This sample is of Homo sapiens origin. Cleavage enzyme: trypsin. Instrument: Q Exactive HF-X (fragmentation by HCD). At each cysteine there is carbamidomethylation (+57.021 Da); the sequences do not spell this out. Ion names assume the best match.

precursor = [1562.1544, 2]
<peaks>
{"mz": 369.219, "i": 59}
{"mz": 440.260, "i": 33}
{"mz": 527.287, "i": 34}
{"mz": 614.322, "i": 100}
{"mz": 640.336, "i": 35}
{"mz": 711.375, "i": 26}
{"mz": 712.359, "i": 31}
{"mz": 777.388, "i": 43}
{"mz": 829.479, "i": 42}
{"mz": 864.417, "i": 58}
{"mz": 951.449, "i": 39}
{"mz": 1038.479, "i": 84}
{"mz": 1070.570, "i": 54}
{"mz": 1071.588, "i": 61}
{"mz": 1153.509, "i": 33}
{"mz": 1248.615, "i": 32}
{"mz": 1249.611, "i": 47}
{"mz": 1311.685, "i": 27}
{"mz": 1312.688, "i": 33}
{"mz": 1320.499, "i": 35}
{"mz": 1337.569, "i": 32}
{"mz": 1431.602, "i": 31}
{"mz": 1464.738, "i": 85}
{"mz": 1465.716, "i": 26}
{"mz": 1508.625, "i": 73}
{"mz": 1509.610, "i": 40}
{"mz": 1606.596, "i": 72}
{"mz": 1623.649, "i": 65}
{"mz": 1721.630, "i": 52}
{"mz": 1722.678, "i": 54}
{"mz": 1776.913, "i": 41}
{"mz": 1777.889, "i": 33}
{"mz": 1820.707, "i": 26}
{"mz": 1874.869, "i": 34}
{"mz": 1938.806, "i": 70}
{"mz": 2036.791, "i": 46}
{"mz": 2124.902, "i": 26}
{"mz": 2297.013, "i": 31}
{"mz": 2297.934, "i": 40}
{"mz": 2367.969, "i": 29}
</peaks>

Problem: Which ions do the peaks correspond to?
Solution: y6 at 614.322, y10 at 1038.479, y15-98 at 1508.625, y15 at 1606.596, y19-98 at 1938.806, y16-98 at 1623.649, y3 at 369.219, y8 at 864.417, y16 at 1721.630, y19 at 2036.791, y7 at 777.388, y9 at 951.449, y12 at 1320.499, b6-18 at 640.336, y5 at 527.287, y4 at 440.260, y11 at 1153.509, y13-98 at 1337.569, b7-17 at 712.359, y24-98 at 2367.969, y17 at 1820.707, b7-18 at 711.375, y21-98 at 2124.902

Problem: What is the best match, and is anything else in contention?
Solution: LENTSLAGDSVSEVDGNDS[+79.9663]DSSSYSSASTR[+6.0201]
Probability: 0.98
Other possibilities: none in contention

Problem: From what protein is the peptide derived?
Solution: Golgin subfamily A member 3 (GOLGA3, Q08378), residues 297 to 326.